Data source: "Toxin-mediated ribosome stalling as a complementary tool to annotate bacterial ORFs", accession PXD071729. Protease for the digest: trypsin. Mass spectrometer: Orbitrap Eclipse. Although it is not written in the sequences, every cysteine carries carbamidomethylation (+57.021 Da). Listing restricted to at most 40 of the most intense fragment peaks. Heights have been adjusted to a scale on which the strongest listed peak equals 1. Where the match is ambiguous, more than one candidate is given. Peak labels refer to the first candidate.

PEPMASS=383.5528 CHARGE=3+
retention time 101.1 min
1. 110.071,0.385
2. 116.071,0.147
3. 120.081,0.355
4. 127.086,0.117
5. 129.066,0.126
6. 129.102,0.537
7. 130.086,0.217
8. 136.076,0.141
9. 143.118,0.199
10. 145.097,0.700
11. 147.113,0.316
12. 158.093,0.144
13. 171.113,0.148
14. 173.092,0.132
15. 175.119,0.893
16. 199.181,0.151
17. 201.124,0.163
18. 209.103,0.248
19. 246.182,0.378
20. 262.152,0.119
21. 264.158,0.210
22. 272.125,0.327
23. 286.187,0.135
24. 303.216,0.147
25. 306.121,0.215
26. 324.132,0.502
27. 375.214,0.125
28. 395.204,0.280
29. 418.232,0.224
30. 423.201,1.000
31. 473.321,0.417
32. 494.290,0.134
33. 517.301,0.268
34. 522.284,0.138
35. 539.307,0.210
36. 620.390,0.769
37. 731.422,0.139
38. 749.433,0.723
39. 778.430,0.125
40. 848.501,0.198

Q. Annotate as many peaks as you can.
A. 175.12: y1+ | 620.39: y5+ | 749.43: y6+ | 145.10: a2+ | 473.32: y4+ | 120.08: imm. F | 143.12: int AV-CO | 848.50: y7+ | 171.11: int AV | 303.22: y2+ | 158.09: y1-NH3+ | 731.42: y6-H2O+ | 286.19: y2-NH3+ | 173.09: b2+ | 129.07: int AG

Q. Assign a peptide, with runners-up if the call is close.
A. TAGAVEFGIKR, probability 99%
Probable co-eluting peptide: HADVPIVGDVK (3+), giving 147.11: y1+ | 209.10: b2+ | 246.18: y2+ | 324.13: b3+ | 418.23: y4+ | 423.20: b4+ | 517.30: y5+